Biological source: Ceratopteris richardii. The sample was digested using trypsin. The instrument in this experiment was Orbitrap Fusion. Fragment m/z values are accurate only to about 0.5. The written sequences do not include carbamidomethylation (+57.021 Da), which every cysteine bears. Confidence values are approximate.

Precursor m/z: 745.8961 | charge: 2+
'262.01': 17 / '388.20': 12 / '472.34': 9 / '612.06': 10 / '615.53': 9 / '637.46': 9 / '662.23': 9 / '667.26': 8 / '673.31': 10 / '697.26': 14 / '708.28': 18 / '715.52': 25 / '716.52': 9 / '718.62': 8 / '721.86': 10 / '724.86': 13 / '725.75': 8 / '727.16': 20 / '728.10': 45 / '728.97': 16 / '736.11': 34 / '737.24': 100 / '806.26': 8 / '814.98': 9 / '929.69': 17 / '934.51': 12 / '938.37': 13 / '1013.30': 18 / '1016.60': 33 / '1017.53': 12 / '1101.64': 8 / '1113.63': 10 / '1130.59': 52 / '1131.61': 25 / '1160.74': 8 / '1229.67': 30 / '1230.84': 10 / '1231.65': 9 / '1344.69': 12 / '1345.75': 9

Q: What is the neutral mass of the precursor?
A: 1489.778 Da [(m/z − 1.00728) × 2].

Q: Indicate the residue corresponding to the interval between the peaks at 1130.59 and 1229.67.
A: Peak-to-peak difference 99.08; matches valine (V), residue mass 99.07.

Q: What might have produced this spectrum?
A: FNVNSDVNEVLIK (confidence 99%)

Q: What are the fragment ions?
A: 262.01 (b2), 472.34 (y4), 615.53 (y11++), 715.52 (y6), 716.52 (y6 isotope), 737.24 (prec-H2O++), 929.69 (y8), 1016.60 (y9), 1017.53 (y9 isotope), 1113.63 (y10-NH3), 1130.59 (y10), 1131.61 (y10 isotope), 1229.67 (y11), 1230.84 (y11 isotope), 1231.65 (b11), 1344.69 (b12), 1345.75 (b12 isotope)

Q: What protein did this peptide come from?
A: C2 domain-containing protein (KP509_01G070400, A0A8T2VI06), residues 247 to 259.

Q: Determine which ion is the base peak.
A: It is prec-H2O++ at m/z 737.24: the whole peptide after loss of water.

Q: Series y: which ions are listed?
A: y4, y6, y8, y9, y10 and y11.